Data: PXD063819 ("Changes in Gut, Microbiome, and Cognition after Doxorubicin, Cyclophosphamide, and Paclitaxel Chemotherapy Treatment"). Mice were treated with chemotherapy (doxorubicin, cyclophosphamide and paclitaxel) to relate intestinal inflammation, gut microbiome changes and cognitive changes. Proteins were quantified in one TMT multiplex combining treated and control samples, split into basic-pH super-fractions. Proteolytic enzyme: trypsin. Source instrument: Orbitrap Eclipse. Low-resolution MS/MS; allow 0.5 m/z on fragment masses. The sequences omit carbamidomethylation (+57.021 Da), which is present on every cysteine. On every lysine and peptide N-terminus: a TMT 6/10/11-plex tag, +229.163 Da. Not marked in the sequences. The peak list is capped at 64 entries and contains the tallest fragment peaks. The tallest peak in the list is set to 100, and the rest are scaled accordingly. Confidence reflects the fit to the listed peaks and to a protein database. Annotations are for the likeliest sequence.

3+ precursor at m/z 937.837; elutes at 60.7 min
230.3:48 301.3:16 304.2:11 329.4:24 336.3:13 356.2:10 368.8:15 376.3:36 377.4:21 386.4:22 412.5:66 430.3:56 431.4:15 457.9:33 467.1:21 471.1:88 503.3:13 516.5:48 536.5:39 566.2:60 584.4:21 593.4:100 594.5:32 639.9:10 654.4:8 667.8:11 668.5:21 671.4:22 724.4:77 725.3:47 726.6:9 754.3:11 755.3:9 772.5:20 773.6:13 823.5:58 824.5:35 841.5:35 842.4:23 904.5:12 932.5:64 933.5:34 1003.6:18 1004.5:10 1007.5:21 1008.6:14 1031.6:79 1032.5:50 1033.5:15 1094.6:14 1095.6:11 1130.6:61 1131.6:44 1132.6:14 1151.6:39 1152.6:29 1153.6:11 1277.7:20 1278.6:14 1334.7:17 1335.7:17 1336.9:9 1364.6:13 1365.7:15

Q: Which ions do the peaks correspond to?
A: y1 +K at 376.3; y3 +GC at 593.4; y4 +M at 724.4; y5 +V at 823.5; y5²⁺ at 412.5; y7 +AI at 1007.5; y8 +S at 1094.6; y9 +G at 1151.6; y12 +GGV at 1364.6; y15²⁺ +FGL at 841.5; b1 +V at 329.4; b2 +T at 430.3; b4 +PG at 584.4; b5 +S at 671.4; b6 +T at 772.5; b7 +C at 932.5; b8 +V at 1031.6; b9 +V at 1130.6; b10 +F at 1277.7; b11 +G at 1334.7; a1 at 301.3; a7 at 904.5; a8 at 1003.6; y11²⁺ or b5-NH3 at 654.4; b2 iso1 at 431.4; y3 iso1 at 594.5; y4 iso1 at 725.3; y5 iso1 at 824.5; b7 iso1 at 933.5; y7 iso1 at 1008.6; b8 iso1 at 1032.5; y8 iso1 at 1095.6; b9 iso1 at 1131.6; y9 iso1 at 1152.6; b10 iso1 at 1278.6; b11 iso1 at 1335.7

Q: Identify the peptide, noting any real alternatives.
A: VTPGSTCVVFGLGGVGSAIVMGCK (secure, 99%)